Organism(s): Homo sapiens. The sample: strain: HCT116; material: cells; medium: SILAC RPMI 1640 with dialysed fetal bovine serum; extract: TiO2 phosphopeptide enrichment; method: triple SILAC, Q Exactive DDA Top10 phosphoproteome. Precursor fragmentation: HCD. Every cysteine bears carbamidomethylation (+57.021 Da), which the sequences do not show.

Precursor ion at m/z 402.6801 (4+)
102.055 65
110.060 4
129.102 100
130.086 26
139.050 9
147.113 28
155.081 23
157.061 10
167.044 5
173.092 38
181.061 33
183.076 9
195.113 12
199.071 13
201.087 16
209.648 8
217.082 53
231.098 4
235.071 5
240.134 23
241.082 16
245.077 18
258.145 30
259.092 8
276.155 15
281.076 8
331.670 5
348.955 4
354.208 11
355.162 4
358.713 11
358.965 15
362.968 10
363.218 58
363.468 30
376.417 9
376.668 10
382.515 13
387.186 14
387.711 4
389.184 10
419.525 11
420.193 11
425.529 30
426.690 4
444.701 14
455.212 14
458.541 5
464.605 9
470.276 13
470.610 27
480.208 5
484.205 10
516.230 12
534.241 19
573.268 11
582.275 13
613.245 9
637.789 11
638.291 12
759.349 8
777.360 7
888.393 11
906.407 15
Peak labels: 147.11 = y1; 276.16 = y2; 534.24 = y4; 331.67 = y5++; 777.36 = y6; 389.18 = y6++; 906.41 = y7; 582.28 = y9++; 455.21 = y11+++; 245.08 = b2; 129.10 = y1-H2O; 130.09 = y1-NH3; 258.15 = y2-H2O; 387.19 = y3-H2O; 516.23 = y4-H2O; 759.35 = y6-H2O; 888.39 = y7-H2O; 444.70 = y7-H2O++; 573.27 = y9-H2O++; 637.79 = y10-H2O++; 217.08 = a2; 102.06 = immonium E; 638.29 = y10-H2O++ isotope
Hits: {"DEAEEKEDKEEEK": "99%"}
Monoisotopic mass: 1606.6846 Da; Matched intensity: 48%; Backbone bonds with an ion: 8 of 12; Residues the ladder does not order: D1-E2, A3-E4, E5-K6